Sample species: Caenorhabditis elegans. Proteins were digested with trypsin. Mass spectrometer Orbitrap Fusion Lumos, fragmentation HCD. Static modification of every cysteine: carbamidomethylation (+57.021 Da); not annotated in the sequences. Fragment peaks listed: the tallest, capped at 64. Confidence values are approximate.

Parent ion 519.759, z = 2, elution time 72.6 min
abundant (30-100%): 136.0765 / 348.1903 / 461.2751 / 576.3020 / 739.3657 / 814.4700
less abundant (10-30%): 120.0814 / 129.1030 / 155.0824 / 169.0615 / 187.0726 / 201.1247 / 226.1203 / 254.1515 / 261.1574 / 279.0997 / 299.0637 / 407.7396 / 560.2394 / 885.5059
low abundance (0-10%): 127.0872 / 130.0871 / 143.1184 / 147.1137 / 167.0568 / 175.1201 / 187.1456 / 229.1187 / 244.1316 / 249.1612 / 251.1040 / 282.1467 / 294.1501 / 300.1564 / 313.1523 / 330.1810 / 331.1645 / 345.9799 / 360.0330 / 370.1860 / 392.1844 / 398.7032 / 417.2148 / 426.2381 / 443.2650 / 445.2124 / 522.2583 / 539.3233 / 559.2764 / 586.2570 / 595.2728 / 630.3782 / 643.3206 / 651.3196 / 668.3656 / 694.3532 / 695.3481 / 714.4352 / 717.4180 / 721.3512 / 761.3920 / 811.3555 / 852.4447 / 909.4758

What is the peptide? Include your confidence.
EGIYDISNK
How sure: near certain
Other possibilities: none found

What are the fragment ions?
147.1137 → y1+ +K
261.1574 → y2+ +N
348.1903 → y3+ +S
461.2751 → y4+ +I
576.3020 → y5+ +D
739.3657 → y6+ +Y
370.1860 → y6++
852.4447 → y7+ +I
909.4758 → y8+ +G
187.0726 → b2+ +EG
300.1564 → b3+ +I
129.1030 → y1-H2O+
130.0871 → y1-NH3+
244.1316 → y2-NH3+
330.1810 → y3-H2O+
331.1645 → y3-NH3+
443.2650 → y4-H2O+
559.2764 → y5-NH3+
721.3512 → y6-H2O+
169.0615 → b2-H2O+
282.1467 → b3-H2O+
445.2124 → b4-H2O+
560.2394 → b5-H2O+
201.1247 → internal IS
229.1187 → internal DI
251.1040 → internal YD-CO
279.0997 → internal YD
392.1844 → internal IYD
136.0765 → imm(Y)
Probable second peptide in the scan: GPAPSLQLEK, 2+, precursor 520.29. Ions: b2+ 155.0824, b3+ 226.1203, y6+ 717.4180, y7+ 814.4700, y8+ 885.5059